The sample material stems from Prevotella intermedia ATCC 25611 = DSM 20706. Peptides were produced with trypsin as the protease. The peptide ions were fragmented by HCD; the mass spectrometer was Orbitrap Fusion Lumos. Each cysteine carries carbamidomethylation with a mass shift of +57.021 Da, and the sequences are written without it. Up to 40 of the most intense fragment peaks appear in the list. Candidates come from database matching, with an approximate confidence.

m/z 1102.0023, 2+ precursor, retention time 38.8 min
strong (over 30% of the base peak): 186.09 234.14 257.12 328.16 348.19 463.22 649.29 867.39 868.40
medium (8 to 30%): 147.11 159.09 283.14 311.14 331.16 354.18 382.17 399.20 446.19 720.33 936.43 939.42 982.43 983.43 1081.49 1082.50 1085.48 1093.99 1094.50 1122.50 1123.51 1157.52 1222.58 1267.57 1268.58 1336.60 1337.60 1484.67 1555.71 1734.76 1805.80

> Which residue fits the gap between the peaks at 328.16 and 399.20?
The spacing comes out at 71.04. That corresponds to alanine (A), residue mass 71.04.

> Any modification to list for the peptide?
No, there is none to report.

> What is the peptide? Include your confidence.
#1 ANAAAAGGTNHWVDFAWDNSK	99%

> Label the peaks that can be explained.
147.11	y1 +K
234.14	y2 +S
348.19	y3 +N
463.22	y4 +D
649.29	y5 +W
720.33	y6 +A
867.39	y7 +F
982.43	y8 +D
1081.49	y9 +V
1267.57	y10 +W
186.09	b2 +AN
257.12	b3 +A
328.16	b4 +A
399.20	b5 +A
936.43	b11
1122.50	b12 +W
1336.60	b14 +VD
331.16	y3-NH3
446.19	y4-NH3
311.14	b4-NH3
382.17	b5-NH3
159.09	imm(W)
983.43	y8 isotope
1082.50	y9 isotope

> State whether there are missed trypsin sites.
Zero.

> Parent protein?
S-adenosylmethionine tRNA ribosyltransferase (CTI16_10035, A0AAJ3V8T6), residues 145 to 165 (other genes whose proteins hold it: 1).